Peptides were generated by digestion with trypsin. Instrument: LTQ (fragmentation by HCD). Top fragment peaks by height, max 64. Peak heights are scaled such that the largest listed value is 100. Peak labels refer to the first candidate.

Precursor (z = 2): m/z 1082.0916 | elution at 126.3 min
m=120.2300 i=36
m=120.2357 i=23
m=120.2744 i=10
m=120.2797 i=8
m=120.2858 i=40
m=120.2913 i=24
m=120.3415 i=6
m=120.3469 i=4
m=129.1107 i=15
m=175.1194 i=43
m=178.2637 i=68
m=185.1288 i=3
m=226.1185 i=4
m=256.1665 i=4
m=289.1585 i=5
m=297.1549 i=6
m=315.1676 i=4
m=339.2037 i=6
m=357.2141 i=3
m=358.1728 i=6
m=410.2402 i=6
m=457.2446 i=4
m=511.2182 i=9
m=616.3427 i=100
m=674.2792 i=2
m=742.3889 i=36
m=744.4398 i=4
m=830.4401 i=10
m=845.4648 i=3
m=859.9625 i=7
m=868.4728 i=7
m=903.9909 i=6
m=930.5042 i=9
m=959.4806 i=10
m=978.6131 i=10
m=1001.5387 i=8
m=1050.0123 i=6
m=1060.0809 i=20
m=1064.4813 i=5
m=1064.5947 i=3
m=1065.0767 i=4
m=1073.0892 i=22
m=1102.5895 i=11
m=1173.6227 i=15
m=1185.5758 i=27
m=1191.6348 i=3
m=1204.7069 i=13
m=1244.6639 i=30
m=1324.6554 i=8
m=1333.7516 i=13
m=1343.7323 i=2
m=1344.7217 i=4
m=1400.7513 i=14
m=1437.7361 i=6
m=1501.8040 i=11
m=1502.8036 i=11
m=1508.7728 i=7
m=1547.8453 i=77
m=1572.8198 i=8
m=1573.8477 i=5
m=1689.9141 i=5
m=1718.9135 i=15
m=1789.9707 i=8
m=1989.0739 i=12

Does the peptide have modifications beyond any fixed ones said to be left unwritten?
No.

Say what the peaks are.
y1: 175.1194
b2: 185.1288
b3: 256.1665
int AATA: 315.1676
b4-18: 339.2037
b4: 357.2141
y3-17: 358.1728
b5-18: 410.2402
y4-17: 457.2446
y6: 616.3427
y8: 830.4401
b17^2+: 845.4648
y16-17^2+: 859.9625
y16^2+: 868.4728
y17^2+: 903.9909
y9: 959.4806
b10: 978.6131
parent-18^2+: 1073.0892
y11: 1185.5758
b12: 1204.7069
y12-17: 1324.6554
b13: 1333.7516
y13-17: 1437.7361
y14-17: 1508.7728
b15: 1547.8453
b17: 1689.9141
y16-17: 1718.9135
b20: 1989.0739

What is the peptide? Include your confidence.
IAATAPLAIRPEEVDAAVAER [confident]